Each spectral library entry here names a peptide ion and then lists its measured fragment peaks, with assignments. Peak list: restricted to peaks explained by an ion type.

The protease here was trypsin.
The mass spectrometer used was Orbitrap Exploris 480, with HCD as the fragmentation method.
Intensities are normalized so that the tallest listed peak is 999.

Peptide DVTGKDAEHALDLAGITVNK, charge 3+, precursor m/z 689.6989
(110.072, 532) <Imm-H>; (129.103, 626) <y(1)-18>; (147.114, 216) <y(1)>; (187.108, 866) <a(2)>; (215.103, 432) <b(2)>;
(244.130, 158) <y(2)-17>; (261.157, 465) <y(2)>; (316.152, 157) <b(3)>; (360.227, 165) <y(3)>; (461.272, 256) <y(4)>;
(477.224, 999) <b(9)^2>; (512.741, 618) <b(10)^2>; (569.283, 195) <b(11)^2>; (618.333, 311) <y(18)^3>; (626.794, 804) <b(12)^2>;
(631.381, 327) <y(6)>; (684.027, 203) <prec-17^3>; (702.421, 390) <y(7)>; (747.376, 432) <b(15)^2>; (815.504, 265) <y(8)>;
(816.369, 327) <b(8)>; (845.435, 172) <b(17)-18^2>; (845.935, 229) <b(17)-17^2>; (876.467, 172) <y(17)^2>; (926.997, 515) <y(18)^2>;
(930.535, 496) <y(9)>; (1043.612, 386) <y(10)>; (1114.659, 217) <y(11)>
ID confidence: almost certain

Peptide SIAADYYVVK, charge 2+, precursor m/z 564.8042
(115.087, 29) <internal AA-28>; (129.103, 23) <y(1)-18>; (130.087, 12) <y(1)-17>; (136.076, 31) <Imm-Y>; (143.083, 20) <internal AA>;
(147.114, 31) <y(1)>; (173.129, 999) <a(2)>; (201.124, 259) <b(2)>; (246.182, 47) <y(2)>; (258.110, 24) <internal AAD>;
(272.162, 68) <b(3)>; (327.135, 23) <internal YY>; (345.251, 51) <y(3)>; (421.172, 30) <internal AADY>; (426.206, 17) <internal YYV>;
(442.163, 29) <internal DYY>; (508.316, 43) <y(4)>; (513.199, 38) <internal ADYY>; (541.231, 28) <internal DYYV>; (671.380, 74) <y(5)>;
(786.409, 102) <y(6)>; (857.445, 137) <y(7)>; (928.482, 503) <y(8)>
ID confidence: almost certain

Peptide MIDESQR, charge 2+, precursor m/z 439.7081
(101.071, 74) <Imm-Q>; (102.056, 70) <Imm-E>; (104.053, 259) <Imm-M>; (175.120, 109) <y(1)>; (217.138, 718) <a(2)>;
(245.133, 62) <b(2)>; (390.213, 95) <y(3)>; (519.254, 188) <y(4)>; (617.258, 34) <y(5)-17>; (634.283, 999) <y(5)>;
(747.368, 284) <y(6)>
ID confidence: almost certain